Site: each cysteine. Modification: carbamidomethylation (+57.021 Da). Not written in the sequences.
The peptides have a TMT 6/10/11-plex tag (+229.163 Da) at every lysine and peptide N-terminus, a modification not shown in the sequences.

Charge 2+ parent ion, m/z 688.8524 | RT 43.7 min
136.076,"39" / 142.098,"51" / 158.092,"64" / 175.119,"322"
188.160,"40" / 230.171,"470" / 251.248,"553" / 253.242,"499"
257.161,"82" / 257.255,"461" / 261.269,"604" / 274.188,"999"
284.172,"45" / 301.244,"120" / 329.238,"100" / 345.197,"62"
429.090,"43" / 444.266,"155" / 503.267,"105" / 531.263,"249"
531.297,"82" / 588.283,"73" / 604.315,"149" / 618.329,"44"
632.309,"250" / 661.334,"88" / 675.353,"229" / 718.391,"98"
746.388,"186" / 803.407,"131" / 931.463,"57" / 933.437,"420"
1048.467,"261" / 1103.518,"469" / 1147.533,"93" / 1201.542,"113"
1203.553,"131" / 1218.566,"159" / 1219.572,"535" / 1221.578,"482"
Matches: {"VDSSGAGQGDVR": "99%"}
Mods: only the fixed ones | Calculated mass: 1375.6895 Da | Mass error: +0.6 ppm | Source protein: Filamin (MGAL_10B000650, A0A8B6DL76) | Taxon: Mytilus galloprovincialis | Residues whose order the peaks leave open: G9-D10
Identified fragments: 175.12 y1, 274.19 y2, 933.44 y10, 1048.47 y11, 329.24 b1, 444.27 b2, 531.30 b3, 618.33 b4, 675.35 b5, 746.39 b6, 803.41 b7, 931.46 b8, 1103.52 b10, 158.09 y1-NH3, 257.16 y2-NH3, 301.24 a1, 718.39 a6, 230.17 tag ion

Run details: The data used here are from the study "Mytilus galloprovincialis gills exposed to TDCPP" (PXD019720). Origin (species): Mytilus galloprovincialis. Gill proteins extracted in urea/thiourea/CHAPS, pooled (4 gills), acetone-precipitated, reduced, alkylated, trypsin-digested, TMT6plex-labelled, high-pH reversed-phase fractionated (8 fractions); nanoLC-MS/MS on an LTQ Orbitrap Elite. Sample details: run type: fraction series; material: gills; mixed conditions: control, solvent control (acetone) and TDCPP 10 µg/L at 7 and 28 days; extract: high pH reversed-phase peptide fraction; fraction: fraction 1. The digest was prepared with trypsin. Measured on LTQ Orbitrap Elite.